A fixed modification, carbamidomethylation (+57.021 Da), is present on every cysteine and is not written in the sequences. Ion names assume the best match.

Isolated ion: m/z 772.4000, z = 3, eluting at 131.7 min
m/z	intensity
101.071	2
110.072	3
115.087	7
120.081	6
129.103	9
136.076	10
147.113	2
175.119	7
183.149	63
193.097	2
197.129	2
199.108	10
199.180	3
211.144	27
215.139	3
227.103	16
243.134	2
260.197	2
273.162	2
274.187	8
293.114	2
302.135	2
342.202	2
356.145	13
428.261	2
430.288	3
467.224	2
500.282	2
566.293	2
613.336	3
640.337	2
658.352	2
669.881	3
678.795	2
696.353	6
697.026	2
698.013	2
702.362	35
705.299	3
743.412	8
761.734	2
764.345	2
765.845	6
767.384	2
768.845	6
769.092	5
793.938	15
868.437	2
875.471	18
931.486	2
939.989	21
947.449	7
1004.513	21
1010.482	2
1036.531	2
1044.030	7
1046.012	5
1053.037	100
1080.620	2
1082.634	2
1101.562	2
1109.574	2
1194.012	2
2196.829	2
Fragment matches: 175.12 y1 +R | 274.19 y2 +V | 430.29 y3 +R | 273.16 y4²⁺ +D | 613.34 y10²⁺ | 669.88 y11²⁺ +I | 743.41 y12²⁺ +F | 793.94 y13²⁺ +T | 875.47 y14²⁺ +Y | 939.99 y15²⁺ +E | 1004.51 y16²⁺ +E | 1053.04 y17²⁺ +P | 702.36 y17³⁺ | 1109.57 y18²⁺ +I | 211.14 b2 +PI | 1044.03 y17-H2O²⁺ | 183.15 a2 | 197.13 int(VP) | 199.11 int(PE-CO) | 215.14 int(LE-CO) | 227.10 int(PE) | 243.13 int(LE) | 293.11 int(EY) | 356.15 int(PEE) | 101.07 imm. Q | 120.08 imm. F | 136.08 imm. Y
Likeliest peptide: PIPEEYTFIQNVPLEDRVR 0.90
Chemical formula: C105H163N27O32 | Calculated mass: 2314.1957 Da | Precursor mass error: -7.6 ppm | Intensity explained: 79% | Cleavages seen: 13 of 18 | Protein match: Heterogeneous nuclear ribonucleoprotein U (HNRNPU, Q00839) | Residues: 468-486 | Taxon: Homo sapiens | Precursor neutral mass: 2314.178 Da

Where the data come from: Source organism: Homo sapiens. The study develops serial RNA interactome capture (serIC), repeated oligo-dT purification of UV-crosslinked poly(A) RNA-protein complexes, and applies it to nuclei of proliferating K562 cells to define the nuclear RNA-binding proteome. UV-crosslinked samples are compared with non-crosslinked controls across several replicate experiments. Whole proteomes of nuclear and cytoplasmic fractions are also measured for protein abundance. Sample details: strain: K562; material: nuclear fraction; extract: total protein; method: nanoLC-MS/MS Q Exactive Plus, data-dependent. Fragmentation type: HCD.